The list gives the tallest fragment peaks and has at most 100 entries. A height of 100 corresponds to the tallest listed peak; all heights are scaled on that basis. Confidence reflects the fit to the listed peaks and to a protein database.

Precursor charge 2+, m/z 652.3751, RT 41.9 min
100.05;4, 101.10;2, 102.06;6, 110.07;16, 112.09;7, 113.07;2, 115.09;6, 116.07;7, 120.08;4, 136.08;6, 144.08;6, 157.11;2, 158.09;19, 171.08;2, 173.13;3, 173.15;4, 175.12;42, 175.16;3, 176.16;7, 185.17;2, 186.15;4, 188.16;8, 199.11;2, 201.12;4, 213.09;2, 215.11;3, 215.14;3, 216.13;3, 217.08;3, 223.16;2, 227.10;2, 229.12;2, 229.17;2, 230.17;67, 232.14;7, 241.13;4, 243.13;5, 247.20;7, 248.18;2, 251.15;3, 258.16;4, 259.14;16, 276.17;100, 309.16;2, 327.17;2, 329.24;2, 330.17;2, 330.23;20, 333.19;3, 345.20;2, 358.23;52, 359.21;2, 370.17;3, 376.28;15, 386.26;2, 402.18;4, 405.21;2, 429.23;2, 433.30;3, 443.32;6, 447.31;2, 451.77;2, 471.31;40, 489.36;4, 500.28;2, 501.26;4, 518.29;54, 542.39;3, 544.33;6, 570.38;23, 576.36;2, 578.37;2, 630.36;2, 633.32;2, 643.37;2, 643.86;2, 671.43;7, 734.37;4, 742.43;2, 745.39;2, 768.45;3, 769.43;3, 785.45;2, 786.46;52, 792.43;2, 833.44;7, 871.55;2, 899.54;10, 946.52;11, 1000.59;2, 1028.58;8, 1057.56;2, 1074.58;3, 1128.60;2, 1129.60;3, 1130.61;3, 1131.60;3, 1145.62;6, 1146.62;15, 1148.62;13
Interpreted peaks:
m/z 175.12: y1
m/z 276.17: y2
m/z 405.21: y3
m/z 518.29: y4
m/z 633.32: y5
m/z 734.37: y6
m/z 833.44: y7
m/z 946.52: y8
m/z 358.23: b1
m/z 471.31: b2
m/z 570.38: b3
m/z 671.43: b4
m/z 786.46: b5
m/z 899.54: b6
m/z 1028.58: b7
m/z 157.11: y1-H2O
m/z 158.09: y1-NH3
m/z 258.16: y2-H2O
m/z 259.14: y2-NH3
m/z 500.28: y4-H2O
m/z 501.26: y4-NH3
m/z 768.45: b5-H2O
m/z 769.43: b5-NH3
m/z 330.23: a1
m/z 443.32: a2
m/z 542.39: a3
m/z 871.55: a6
m/z 1000.59: a7
m/z 643.37: p-H2O++
m/z 643.86: p-NH3++
m/z 173.13: int VT-CO
m/z 201.12: int VT
m/z 215.14: int LE-CO
m/z 217.08: int TD
m/z 229.12: int DL
m/z 243.13: int LE
m/z 330.17: int TDL
m/z 429.23: int LVTD
m/z 102.06: imm E
m/z 112.09: imm R-NH3
m/z 230.17: whole tag
Rank 1: [+229.1629]-QLVTDLETR
Assignment confidence: near certain
Modifications: a TMT 6/10/11-plex tag on the N-terminus; Share of listed intensity explained: 72%; Protein: Caspase-9 (Casp9, Q8C3Q9); Protein positions: 57-65; Order not fixed by the main ion series: none

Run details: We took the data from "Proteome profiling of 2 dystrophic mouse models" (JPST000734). The sample material stems from Mus musculus. Sample details: strain: C57BL/6 background; material: tibialis anterior muscle; health: mixed: healthy and Duchenne muscular dystrophy models; time: 16 weeks of age; multiplexed genotypes: wild type, mdx, mdx52 (3 mice each); fraction: IEF fraction 39. For digestion, trypsin was used. The mass spectrometer used was Q Exactive, with HCD as the fragmentation method.